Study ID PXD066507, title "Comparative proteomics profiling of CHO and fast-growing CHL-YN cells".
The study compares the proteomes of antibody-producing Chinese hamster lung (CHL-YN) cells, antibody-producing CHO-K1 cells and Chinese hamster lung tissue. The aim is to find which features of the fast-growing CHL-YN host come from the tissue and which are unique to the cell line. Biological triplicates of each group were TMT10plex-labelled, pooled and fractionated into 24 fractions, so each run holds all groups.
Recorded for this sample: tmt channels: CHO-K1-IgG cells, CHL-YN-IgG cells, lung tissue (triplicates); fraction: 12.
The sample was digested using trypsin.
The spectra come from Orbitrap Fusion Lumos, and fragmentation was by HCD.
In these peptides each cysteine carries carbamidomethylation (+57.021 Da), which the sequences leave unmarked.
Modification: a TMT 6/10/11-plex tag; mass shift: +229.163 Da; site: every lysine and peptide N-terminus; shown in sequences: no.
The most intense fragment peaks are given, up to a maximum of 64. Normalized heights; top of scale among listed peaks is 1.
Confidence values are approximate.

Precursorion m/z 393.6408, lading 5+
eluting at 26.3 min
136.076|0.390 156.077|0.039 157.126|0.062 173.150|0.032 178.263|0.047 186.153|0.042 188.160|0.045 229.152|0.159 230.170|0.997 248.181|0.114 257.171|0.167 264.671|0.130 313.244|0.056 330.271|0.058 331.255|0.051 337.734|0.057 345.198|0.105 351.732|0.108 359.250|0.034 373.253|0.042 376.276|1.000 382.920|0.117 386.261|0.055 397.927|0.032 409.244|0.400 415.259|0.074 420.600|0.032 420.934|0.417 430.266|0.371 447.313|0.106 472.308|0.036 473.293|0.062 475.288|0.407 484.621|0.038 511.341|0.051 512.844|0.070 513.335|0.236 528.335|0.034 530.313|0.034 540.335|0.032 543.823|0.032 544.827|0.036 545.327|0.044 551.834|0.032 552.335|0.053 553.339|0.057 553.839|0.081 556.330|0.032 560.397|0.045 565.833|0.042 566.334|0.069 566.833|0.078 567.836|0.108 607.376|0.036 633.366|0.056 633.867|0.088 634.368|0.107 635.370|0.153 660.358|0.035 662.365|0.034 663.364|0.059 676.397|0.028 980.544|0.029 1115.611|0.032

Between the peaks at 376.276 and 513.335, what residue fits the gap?
A gap of 137.059 fits histidine (H), residue mass 137.059.

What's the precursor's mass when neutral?
1963.168 Da, obtained as 5 × (m/z − 1.00728).

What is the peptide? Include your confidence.
1. DKDKNYHK (confidence 99%)

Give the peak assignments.
* 376.276 = y(1) +K
* 513.335 = y(2) +H
* 257.171 = y(2)++
* 676.397 = y(3) +Y
* 345.198 = b(1) +D
* 351.732 = b(2)++ +K
* 409.244 = b(3)++ +D
* 430.266 = b(5)+++ +KN
* 484.621 = b(6)+++ +Y
* 530.313 = b(7)+++ +H
* 359.250 = y(1)-NH3
* 635.370 = int. KNY
* 136.076 = imm. Y
* 230.170 = intact tag